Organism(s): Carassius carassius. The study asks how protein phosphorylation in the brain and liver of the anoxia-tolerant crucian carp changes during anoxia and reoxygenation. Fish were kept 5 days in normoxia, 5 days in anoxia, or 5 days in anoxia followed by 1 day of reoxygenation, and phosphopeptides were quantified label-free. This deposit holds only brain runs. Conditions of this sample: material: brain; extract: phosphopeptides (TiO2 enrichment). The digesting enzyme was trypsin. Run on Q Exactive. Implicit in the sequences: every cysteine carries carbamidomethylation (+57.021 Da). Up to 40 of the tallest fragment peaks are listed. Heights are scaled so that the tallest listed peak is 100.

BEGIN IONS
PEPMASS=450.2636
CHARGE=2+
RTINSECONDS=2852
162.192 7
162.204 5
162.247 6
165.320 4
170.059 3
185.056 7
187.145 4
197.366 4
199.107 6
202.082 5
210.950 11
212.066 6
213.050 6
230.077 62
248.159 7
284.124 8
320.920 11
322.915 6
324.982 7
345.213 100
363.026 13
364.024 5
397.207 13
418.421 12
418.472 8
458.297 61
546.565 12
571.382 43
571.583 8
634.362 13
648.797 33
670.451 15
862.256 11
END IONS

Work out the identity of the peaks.
199.107 [internal PT] | 202.082 [a2] | 212.066 [b2-H2O] | 213.050 [b2-NH3] | 230.077 [b2] | 248.159 [y2] | 345.213 [y3] | 458.297 [y4] | 571.382 [y5] | 634.362 [b6-H2O] | 670.451 [y6]

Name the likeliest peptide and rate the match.
1. DNVLLPTK - very strong